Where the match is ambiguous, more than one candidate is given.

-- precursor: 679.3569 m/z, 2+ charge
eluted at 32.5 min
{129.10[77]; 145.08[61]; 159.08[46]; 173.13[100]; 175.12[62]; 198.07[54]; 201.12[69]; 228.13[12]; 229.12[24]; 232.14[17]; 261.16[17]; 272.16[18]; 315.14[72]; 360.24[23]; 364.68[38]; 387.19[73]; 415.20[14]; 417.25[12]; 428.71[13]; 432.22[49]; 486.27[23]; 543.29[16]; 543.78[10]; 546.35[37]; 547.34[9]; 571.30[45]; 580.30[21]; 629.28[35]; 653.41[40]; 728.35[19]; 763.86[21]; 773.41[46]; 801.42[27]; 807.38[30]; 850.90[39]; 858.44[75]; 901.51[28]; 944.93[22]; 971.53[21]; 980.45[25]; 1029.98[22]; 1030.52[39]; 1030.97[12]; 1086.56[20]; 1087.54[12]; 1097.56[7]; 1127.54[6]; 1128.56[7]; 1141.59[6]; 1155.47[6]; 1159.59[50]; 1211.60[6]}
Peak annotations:
| m/z | ion |
|---|---|
| 261.16 | y2 |
| 801.42 | y7 |
| 858.44 | y8 |
| 971.53 | y9 |
| 486.27 | y9(2+) |
| 1086.56 | y10 |
| 543.78 | y10(2+) |
| 159.08 | b2 |
| 272.16 | b3 |
| 387.19 | b4 |
| 1097.56 | b11 |
| 1211.60 | b12 |
| 129.10 | y1-H2O |
Proposed peptides:
* SALDIGPSRAENK [0.99]
Molecular formula: C56H96N18O21
Precursor error: -0.4 ppm
Intensity explained: 26%
From protein: Methylcytosine dioxygenase TET2 (Tet2, Q4JK59)
Protein positions: 310-322
Taxon: Mus musculus
Precursor neutral mass: 1356.699 Da
Residues the ladder does not order: S1-A2, P7-E11

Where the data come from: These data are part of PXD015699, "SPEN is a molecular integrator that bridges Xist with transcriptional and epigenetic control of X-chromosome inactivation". The origin of the sample is Mus musculus. Sample conditions: material: nuclear extract; extract: GFP-trap immunoprecipitate. The protease here was trypsin. Run on Q Exactive HF-X, fragmented with HCD.